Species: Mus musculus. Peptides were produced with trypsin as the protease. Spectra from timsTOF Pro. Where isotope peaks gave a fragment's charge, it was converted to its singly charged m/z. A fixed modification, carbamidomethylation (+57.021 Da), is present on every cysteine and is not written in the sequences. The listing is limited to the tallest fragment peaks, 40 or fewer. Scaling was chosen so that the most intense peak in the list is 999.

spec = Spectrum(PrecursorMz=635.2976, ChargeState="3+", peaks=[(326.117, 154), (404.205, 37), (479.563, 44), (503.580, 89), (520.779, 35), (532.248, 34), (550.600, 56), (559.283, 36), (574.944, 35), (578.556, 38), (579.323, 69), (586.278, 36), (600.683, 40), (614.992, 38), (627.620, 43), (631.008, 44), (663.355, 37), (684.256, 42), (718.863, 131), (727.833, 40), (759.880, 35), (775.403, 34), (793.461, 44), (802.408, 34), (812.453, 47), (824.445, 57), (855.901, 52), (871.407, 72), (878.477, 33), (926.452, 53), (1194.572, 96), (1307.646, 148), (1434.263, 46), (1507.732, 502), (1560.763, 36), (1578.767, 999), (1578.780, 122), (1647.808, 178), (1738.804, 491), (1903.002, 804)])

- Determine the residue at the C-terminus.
  It is phenylalanine (F).

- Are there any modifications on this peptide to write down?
  Yes. Modification entry: hydroxyisobutyrylation on K10.

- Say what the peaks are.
  326.117 (y(2)), 1578.767 (y(13)), 586.278 (b(5)), 1194.572 (b(10)), 1307.646 (b(11)), 718.863 (b(12)++), 1507.732 (b(13)), 1578.780 (b(14)), 1738.804 (b(15)), 1560.763 (b(14)-H2O)

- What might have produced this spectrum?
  {"HMGLFDHAAK[hydroxyisobutyryl]IEAACF": "90%"}

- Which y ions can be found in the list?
  y2 and y13.